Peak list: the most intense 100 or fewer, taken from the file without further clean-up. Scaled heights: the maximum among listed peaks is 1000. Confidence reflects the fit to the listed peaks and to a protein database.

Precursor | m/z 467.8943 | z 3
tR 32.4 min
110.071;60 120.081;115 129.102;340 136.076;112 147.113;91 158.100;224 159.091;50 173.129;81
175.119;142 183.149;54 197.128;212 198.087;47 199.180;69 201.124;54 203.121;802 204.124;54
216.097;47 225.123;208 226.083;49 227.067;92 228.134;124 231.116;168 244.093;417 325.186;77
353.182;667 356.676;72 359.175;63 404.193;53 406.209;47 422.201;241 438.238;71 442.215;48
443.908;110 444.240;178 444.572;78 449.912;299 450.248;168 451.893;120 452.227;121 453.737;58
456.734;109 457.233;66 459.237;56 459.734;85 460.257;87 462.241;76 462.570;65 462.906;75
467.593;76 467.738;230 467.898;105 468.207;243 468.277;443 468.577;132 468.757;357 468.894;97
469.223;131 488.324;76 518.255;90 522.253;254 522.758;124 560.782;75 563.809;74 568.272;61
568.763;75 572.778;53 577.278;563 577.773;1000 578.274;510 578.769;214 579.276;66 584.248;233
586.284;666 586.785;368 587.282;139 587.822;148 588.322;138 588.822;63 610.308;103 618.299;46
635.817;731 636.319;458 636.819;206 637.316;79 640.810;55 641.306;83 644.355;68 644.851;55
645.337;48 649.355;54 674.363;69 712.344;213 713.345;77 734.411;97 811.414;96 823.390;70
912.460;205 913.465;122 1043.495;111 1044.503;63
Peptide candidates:
* MVQMTVKDYMR (prob. 99%)
Modifications: none
Chemical formula: C59H100N16O17S3
Precursor mass error: -0.3 ppm
Cleavages seen: 8 of 10
Precursor neutral mass: 1400.661 Da
Residues the ladder does not order: D8-M10
Assigned peaks:
- y1, 175.12
- y4, 584.25
- y5, 712.34
- y5^2, 356.68
- y6, 811.41
- y6^2, 406.21
- y7, 912.46
- y7^2, 456.73
- y8, 1043.50
- y8^2, 522.25
- y9^2, 586.28
- y10^2, 635.82
- b2, 231.12
- b3, 359.18
- y9-H2O^2, 577.28
- y9-NH3^2, 577.77
- a2, 203.12
- int(TV-CO), 173.13
- int(TV), 201.12
- int(VQ), 228.13
- int(MTVK), 460.26
- immonium Y, 136.08
- a2 iso1, 204.12
- y7^2 iso1, 457.23
- y8^2 iso1, 522.76
- y9-NH3^2 iso1, 578.27
- y9^2 iso1, 586.79
- y9^2 iso2, 587.28
- y10^2 iso1, 636.32
- y10^2 iso2, 636.82
- y10^2 iso3, 637.32
- y5 iso1, 713.35
- y7 iso1, 913.47
- y8 iso1, 1044.50

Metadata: Conditions of this sample: run type: standard. Fragmentation type: HCD. No biological sample was used; the peptides were synthesised.